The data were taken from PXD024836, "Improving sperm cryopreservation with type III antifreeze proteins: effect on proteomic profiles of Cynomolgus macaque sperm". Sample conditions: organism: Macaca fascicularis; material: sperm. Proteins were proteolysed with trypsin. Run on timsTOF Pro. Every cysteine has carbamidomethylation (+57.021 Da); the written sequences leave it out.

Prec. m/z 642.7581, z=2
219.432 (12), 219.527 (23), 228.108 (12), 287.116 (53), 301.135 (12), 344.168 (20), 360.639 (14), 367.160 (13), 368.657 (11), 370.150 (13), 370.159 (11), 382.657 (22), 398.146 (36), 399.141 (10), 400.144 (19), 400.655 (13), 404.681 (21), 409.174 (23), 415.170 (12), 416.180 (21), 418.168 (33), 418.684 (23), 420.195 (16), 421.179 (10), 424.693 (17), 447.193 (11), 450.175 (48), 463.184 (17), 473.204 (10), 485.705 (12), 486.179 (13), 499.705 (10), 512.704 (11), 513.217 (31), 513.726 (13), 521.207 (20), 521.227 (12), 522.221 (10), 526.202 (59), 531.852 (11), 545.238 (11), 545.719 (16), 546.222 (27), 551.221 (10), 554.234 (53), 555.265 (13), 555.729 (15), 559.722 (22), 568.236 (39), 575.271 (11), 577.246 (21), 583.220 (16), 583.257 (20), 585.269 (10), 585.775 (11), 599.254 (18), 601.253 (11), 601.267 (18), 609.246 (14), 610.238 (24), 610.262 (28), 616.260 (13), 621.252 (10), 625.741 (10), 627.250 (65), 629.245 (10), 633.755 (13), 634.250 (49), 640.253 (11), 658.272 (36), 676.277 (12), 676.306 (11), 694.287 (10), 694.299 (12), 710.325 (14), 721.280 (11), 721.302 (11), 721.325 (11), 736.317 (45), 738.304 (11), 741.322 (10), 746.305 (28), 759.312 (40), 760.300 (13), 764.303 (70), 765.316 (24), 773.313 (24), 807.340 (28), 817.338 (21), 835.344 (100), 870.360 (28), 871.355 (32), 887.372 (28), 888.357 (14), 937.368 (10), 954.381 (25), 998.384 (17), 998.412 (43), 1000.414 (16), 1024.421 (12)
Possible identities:
1. VEGEGEYTDTQG (long shot)
Labelled peaks: 521.227 [y5], 870.360 [y8], 601.253 [b6], 764.303 [b7], 746.305 [b7-H2O], 736.317 [a7], 633.755 [parent-H2O^2+], 634.250 [parent-NH3^2+]